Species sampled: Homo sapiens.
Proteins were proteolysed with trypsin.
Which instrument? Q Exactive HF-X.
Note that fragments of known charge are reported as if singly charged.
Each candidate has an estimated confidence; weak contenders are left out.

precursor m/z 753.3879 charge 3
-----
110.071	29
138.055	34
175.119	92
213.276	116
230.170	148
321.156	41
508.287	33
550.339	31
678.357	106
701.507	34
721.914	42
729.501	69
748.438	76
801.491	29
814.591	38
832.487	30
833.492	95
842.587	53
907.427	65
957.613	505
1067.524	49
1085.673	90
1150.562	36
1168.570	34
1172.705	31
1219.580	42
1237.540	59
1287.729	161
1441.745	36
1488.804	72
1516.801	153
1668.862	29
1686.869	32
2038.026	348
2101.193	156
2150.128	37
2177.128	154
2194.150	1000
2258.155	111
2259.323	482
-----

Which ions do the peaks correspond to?
175.119,y1
508.287,y4
729.501,b3
842.587,b4
957.613,b5
1085.673,b6
1172.705,b7
1287.729,b8
1516.801,b10
321.156,y2-NH3
678.357,y6-CH4SO
907.427,y8-CH4SO
1237.540,y11-CH4SO
1686.869,b12-CH4SO
701.507,a3
814.591,a4
1488.804,a10
2258.155,parent
230.170,intact tag

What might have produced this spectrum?
1) (tmt)-AK(tmt)ALDQSDNDM(ox)SAVYR, probability 0.99

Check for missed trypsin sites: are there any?
Missed cleavages: 1; C-terminal to K2.

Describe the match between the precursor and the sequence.
Theoretical m/z 753.3878; mass error +0.2 ppm.

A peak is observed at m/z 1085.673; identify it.
Ion: b6. m/z: 1085.673. Corresponds to the first 6 residues (AKALDQ), charge 1+.